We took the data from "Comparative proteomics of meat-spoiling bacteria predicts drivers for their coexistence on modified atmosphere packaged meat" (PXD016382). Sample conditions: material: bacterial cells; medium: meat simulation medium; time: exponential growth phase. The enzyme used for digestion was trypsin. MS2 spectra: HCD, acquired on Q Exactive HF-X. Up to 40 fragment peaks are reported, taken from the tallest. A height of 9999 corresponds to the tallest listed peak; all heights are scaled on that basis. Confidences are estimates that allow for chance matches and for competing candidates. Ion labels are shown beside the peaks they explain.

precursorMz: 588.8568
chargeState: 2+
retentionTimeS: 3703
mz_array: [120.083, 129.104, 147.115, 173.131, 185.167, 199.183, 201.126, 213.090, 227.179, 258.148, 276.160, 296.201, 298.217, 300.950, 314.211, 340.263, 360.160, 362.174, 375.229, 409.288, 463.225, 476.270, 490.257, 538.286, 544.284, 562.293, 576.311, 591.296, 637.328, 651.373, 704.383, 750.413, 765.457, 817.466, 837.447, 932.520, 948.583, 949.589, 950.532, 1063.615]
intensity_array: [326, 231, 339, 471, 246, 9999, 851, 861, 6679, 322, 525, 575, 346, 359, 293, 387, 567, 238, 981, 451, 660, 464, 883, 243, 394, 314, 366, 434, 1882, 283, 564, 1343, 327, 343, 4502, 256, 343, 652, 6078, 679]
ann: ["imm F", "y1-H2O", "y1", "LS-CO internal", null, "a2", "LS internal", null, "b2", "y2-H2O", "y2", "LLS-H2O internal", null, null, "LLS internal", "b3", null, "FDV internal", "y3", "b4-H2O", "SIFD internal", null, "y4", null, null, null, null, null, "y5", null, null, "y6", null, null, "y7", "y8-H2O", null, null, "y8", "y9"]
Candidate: LLLSIFDVEK - very strong
Elemental formula: C56H93N11O16; Precursor error: +16.0 ppm; Backbone bonds with an ion: 9 of 9; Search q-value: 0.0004; Protein: lipoate--protein ligase (lplJ, A0A1D2LUD1); Position in protein: 202-211; Taxon: Brochothrix thermosphacta; Observed mass: 1175.699 Da; Residues the ladder does not order: none